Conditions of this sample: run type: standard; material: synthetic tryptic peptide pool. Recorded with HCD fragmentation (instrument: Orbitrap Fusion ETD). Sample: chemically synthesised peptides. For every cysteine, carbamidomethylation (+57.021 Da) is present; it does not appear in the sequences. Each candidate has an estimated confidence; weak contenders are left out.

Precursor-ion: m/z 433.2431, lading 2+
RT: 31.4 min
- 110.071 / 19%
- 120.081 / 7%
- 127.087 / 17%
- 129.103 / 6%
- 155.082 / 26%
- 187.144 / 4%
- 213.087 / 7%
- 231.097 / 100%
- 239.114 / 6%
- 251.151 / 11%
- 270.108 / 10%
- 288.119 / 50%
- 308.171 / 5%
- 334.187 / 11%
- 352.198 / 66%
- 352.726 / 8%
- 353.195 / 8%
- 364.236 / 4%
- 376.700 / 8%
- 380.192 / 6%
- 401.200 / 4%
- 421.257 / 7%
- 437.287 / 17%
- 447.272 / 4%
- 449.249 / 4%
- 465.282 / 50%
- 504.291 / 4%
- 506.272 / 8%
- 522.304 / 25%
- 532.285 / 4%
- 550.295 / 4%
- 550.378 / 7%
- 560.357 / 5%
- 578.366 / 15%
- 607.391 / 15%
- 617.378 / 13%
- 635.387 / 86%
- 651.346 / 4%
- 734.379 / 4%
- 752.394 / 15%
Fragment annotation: 231.097: y2 +PD; 288.119: y3 +G; 401.200: y4 +L; 651.346: y6 +HL; 752.394: y7 +T; 376.700: y7++; 352.198: b3 +LTH; 465.282: b4 +L; 578.366: b5 +L; 635.387: b6 +G; 213.087: y2-H2O; 270.108: y3-H2O; 734.379: y7-H2O; 334.187: b3-H2O; 447.272: b4-H2O; 560.357: b5-H2O; 617.378: b6-H2O; 187.144: a2; 437.287: a4; 550.378: a5; 607.391: a6; 127.087: int GP-CO; 155.082: int GP; 239.114: int TH; 251.151: int HL; 364.236: int HLL; 421.257: int HLLG; 110.071: immonium H; 353.195: b3 isotope
Possible sequences:
1. LTHLLGPD: 99%
Modifications: none | Precursor mass error: +1.3 ppm | Cleavages seen: 6 of 7 | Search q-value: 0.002 | Peptide ends: one end was not made by the enzyme